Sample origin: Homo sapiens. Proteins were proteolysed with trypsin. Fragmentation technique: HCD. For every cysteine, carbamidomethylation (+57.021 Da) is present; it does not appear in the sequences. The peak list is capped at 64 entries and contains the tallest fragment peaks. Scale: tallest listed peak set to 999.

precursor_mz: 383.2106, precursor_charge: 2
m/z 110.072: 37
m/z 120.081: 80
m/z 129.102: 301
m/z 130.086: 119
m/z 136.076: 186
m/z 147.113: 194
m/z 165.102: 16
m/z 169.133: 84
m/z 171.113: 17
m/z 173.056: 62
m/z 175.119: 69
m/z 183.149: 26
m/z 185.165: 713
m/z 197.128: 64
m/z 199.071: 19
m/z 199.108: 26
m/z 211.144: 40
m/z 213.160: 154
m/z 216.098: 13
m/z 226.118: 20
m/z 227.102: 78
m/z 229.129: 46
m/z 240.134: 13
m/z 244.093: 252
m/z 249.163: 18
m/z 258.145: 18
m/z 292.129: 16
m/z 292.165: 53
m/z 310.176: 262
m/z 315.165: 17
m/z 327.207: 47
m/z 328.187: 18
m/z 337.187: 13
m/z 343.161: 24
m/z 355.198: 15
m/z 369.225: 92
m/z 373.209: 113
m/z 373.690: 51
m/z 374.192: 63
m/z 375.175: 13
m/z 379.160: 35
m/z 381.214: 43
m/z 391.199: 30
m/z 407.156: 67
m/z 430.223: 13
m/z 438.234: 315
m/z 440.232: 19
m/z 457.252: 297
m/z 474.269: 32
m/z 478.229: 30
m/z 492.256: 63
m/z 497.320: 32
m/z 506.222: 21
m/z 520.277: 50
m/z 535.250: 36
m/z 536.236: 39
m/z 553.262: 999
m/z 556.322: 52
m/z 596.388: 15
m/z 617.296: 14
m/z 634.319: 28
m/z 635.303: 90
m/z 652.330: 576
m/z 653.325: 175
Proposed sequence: IVN[Deamidated]GAYK
Confidence: secure
Modified residues: deamidation on N3; Calculated mass: 764.4069 Da; Mass error: -0.3 ppm; Bond coverage: 6 of 6; Protein: Ran-binding protein 10 (RANBP10, Q6VN20); Protein's organism: Homo sapiens; Precursor neutral mass: 764.407 Da
Marked peaks: y1 = 147.113, y2 = 310.176, y3 = 381.214, y4 = 438.234, y5 = 553.262, y6 = 652.330, b2 = 213.160, b3 = 328.187, y1-H2O = 129.102, y1-NH3 = 130.086, y2-H2O = 292.165, y5-NH3 = 536.236, y6-NH3 = 635.303, a2 = 185.165, internal N[Deamidated]G = 173.056, internal N[Deamidated]GA = 244.093, internal GAY = 292.129, internal VN[Deamidated]GA = 343.161, internal N[Deamidated]GAY = 407.156, Imm-Y = 136.076